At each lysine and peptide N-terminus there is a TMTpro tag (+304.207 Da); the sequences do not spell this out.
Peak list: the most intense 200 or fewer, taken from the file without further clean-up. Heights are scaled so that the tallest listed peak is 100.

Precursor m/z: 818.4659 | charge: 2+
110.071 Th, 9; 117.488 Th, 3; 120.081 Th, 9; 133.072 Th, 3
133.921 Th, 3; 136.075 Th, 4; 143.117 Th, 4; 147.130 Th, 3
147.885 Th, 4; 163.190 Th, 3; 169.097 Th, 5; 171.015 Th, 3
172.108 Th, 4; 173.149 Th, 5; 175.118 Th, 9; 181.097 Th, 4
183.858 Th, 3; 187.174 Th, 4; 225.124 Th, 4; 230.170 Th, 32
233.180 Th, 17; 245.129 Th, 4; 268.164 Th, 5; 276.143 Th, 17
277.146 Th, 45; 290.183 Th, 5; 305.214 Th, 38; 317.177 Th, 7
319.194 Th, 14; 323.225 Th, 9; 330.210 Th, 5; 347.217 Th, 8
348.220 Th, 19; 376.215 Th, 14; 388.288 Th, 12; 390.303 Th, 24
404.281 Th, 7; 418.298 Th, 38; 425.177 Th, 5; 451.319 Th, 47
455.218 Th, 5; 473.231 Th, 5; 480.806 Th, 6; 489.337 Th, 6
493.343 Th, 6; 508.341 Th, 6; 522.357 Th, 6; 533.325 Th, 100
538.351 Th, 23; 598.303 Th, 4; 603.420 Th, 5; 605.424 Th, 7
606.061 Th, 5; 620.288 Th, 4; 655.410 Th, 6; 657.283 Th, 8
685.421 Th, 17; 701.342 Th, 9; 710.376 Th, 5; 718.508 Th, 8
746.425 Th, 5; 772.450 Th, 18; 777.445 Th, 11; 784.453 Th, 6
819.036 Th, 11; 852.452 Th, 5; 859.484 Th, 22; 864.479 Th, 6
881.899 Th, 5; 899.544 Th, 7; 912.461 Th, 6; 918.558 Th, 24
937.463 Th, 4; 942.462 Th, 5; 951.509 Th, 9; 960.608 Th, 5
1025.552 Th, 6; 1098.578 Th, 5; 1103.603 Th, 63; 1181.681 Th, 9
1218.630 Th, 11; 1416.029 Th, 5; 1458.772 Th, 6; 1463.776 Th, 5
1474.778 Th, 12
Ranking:
1. LDPFSSFSK (confidence 99%)
Modifications: only the fixed ones | Molecular formula: C64[13C]14H120N12[15N]4O21 | Calculated mass: 1634.9165 Da | Mass error: +0.5 ppm | Bonds covered: 7 of 8 | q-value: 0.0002 | Protein's organism: Mus musculus
Fragment assignments:
120.081 imm F
245.129 internal-PF
305.214 tag ion
390.303 a1
418.298 b1
451.319 y1
533.325 b2
538.351 y2
685.421 y3
772.450 y4
777.445 b4
859.484 y5
864.479 b5
951.509 b6
1098.578 b7
1103.603 y7
1218.630 y8

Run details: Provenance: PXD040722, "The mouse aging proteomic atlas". Sample from Mus musculus. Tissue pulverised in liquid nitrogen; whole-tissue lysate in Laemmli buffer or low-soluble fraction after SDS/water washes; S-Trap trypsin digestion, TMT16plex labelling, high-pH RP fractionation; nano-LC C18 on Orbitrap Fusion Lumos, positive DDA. Recorded for this sample: strain: C57BL/6J; genotype: wild type; mixed in run: ages 6, 15, 24 and 30 months. Proteins were subjected to digestion with trypsin. Recorded on Orbitrap Fusion Lumos.